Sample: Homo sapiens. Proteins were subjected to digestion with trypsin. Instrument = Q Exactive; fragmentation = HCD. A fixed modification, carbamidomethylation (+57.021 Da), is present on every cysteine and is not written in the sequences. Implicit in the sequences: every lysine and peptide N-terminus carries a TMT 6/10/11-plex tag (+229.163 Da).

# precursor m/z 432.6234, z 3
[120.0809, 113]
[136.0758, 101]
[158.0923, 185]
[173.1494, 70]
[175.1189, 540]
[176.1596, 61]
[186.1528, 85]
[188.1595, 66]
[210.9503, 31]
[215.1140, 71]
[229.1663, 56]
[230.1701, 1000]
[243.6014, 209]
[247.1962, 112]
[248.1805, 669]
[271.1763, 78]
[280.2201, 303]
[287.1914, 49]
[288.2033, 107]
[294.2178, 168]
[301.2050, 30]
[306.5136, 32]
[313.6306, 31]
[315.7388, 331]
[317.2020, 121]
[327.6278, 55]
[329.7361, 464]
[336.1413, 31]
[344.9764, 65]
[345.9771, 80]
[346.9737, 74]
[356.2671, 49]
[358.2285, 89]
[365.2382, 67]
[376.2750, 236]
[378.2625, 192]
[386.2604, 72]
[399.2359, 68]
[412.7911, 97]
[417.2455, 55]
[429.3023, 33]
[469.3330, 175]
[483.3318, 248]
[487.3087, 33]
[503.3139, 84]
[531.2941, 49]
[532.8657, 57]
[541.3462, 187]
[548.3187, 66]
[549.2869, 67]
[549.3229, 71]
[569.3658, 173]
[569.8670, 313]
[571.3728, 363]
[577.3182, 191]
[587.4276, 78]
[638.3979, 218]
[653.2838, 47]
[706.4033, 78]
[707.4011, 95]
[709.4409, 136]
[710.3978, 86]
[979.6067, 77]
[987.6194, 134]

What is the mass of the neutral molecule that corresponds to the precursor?
1294.848 Da. Working: subtract the proton mass 1.00728 from the m/z, then multiply by 3.

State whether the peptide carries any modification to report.
Nope.

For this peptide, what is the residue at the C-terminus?
Arginine, written R.

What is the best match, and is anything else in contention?
KAPPLVGR [almost certain]

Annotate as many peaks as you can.
175.1189 [y_1 +R]; 541.3462 [y_5]; 271.1763 [y_5²⁺]; 638.3979 [y_6 +P]; 709.4409 [y_7 +A]; 587.4276 [b_1 +K]; 294.2178 [b_1²⁺]; 329.7361 [b_2²⁺ +A]; 378.2625 [b_3²⁺ +P]; 483.3318 [b_5²⁺ +PL]; 532.8657 [b_6²⁺ +V]; 158.0923 [y_1-NH3]; 215.1140 [y_2-NH3]; 230.1701 [intact tag]